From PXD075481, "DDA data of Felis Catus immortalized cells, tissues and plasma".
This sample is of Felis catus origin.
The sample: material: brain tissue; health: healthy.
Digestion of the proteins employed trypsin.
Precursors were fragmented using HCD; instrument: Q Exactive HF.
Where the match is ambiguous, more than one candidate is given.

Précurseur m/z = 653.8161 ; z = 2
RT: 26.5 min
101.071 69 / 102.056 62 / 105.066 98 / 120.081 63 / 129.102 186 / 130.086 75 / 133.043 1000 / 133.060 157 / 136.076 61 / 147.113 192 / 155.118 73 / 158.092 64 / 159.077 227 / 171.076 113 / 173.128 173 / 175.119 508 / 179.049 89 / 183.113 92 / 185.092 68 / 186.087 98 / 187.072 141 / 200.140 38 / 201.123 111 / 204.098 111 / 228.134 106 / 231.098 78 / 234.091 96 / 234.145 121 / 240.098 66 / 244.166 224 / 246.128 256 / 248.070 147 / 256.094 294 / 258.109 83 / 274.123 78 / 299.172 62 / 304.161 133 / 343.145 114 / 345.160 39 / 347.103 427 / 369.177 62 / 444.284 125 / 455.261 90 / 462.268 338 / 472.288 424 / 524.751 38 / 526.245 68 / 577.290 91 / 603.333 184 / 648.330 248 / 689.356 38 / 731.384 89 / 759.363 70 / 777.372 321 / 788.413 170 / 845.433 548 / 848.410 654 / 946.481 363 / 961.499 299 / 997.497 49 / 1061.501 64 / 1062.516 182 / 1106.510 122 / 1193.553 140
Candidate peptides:
#1 ISC[Carbamidomethyl]TGGQMPTVR (99%)
Modified residues: carbamidomethylation on C3
Precursor error: +0.5 ppm
Share of listed intensity explained: 39%
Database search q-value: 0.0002
Source protein: Collagen type VI alpha 3 chain (COL6A3, A0ABI7X184)
Position in protein: 1669-1680
Taxon: Felis catus
Order taken from the database: P9-V11
Matched peaks: 101.071 = Imm-Q; 133.043 = Imm-C(cam); 158.092 = y_1-NH3; 173.128 = a_2; 175.119 = y_1; 183.113 = b_2-H2O; 201.123 = b_2; 343.145 = b_3-H2O; 455.261 = y_4-NH3; 472.288 = y_4; 603.333 = y_5; 731.384 = y_6; 788.413 = y_7; 845.433 = y_8; 946.481 = y_9; 1106.510 = y_10; 1193.553 = y_11
Further peaks fit a co-eluting peptide: DAC[Carbamidomethyl]LAEADSTVR, 2+, precursor 654.30. Ions: 187.072 = b_2; 347.103 = b_3; 462.268 = y_4; 648.330 = y_6; 777.372 = y_7; 848.410 = y_8; 961.499 = y_9